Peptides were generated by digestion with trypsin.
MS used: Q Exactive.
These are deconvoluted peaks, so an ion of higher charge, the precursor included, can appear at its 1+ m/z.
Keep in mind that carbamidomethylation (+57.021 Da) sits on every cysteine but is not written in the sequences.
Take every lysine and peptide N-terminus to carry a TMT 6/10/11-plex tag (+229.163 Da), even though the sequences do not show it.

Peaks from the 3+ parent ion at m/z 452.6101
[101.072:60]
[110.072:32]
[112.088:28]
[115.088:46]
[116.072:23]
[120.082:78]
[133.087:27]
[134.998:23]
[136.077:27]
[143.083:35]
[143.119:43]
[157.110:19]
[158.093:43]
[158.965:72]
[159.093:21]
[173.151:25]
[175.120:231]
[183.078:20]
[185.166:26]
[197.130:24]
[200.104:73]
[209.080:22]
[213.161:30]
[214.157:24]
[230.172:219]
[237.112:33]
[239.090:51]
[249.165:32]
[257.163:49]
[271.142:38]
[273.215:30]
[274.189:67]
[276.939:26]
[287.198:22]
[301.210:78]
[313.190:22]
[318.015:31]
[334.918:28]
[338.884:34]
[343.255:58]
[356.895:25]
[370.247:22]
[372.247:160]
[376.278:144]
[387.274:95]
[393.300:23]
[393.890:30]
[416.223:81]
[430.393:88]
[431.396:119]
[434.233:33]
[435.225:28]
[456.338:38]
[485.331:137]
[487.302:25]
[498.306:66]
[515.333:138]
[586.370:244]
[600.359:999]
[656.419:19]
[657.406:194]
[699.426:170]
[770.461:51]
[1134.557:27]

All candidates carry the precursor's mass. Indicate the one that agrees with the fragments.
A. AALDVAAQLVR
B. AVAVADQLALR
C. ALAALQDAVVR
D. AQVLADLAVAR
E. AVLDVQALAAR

Answer: A (AALDVAAQLVR). Counting the matched b and y ions gives 12 for A, 2 for B, 4 for C, 2 for D and 2 for E.

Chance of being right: 0.99
Peaks accounted for:
Q immonium	101.072
R-NH3 immonium	112.088
internal AA-CO	115.088
internal AA	143.083
y1-H2O	157.110
y1-NH3	158.093
y1	175.120
internal LV-CO	185.166
internal AQ	200.104
internal LV	213.161
intact tag	230.172
y2-NH3	257.163
internal AAQ	271.142
a1	273.215
y2	274.189
b1	301.210
internal AQL	313.190
y3-NH3	370.247
b2	372.247
y3	387.274
b3	485.331
y4-NH3	498.306
y4	515.333
y5	586.370
b4	600.359
y6	657.406
b5	699.426
b6	770.461